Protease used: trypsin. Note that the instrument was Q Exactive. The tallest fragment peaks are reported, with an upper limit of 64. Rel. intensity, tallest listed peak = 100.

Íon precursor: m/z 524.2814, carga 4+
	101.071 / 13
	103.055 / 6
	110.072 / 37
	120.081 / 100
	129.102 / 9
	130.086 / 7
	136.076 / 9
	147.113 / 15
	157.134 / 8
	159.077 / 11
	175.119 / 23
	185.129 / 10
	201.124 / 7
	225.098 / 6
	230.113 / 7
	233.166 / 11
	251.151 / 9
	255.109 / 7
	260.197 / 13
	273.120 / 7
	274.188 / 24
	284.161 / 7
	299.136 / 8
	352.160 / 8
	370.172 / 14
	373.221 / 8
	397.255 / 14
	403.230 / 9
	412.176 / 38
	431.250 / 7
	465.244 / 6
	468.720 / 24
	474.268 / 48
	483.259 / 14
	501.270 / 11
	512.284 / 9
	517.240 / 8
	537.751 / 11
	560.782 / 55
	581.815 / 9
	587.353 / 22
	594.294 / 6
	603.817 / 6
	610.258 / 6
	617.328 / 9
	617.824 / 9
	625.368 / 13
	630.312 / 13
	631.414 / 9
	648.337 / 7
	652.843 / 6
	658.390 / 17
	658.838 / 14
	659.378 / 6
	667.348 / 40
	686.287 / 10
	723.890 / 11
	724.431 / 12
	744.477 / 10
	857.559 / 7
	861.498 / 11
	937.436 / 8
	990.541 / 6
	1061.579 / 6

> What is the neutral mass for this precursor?
It comes to 2093.096 Da, via (m/z − 1.00728) × 4.

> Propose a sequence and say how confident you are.
TGISAAFIGNTAEHVIDHLK
Match confidence: 99%

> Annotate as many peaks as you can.
y(1): 147.113
y(2): 260.197
y(3): 397.255
y(4): 512.284
y(5): 625.368
y(6): 724.431
y(7): 861.498
y(7)++: 431.250
y(8): 990.541
y(9): 1061.579
y(10)++: 581.815
y(12)++: 667.348
y(13)++: 723.890
b(2): 159.077
b(6): 501.270
b(7): 648.337
y(1)-H2O: 129.102
y(1)-NH3: 130.086
y(12)-NH3++: 658.838
b(6)-H2O: 483.259
IS internal: 201.124
SAA internal: 230.113
HL internal: 251.151
GNT-H2O internal: 255.109
GNT internal: 273.120
HVID internal: 465.244
imm. H: 110.072
imm. F: 120.081
Apparently also in the isolation window: HSFNEAHILAIAQAIAEVR (4+, m/z 523.29): y(1) 175.119, b(2) 225.098, y(2) 274.188, y(3) 403.230, y(4) 474.268, y(5) 587.353, y(6) 658.390, b(6) 686.287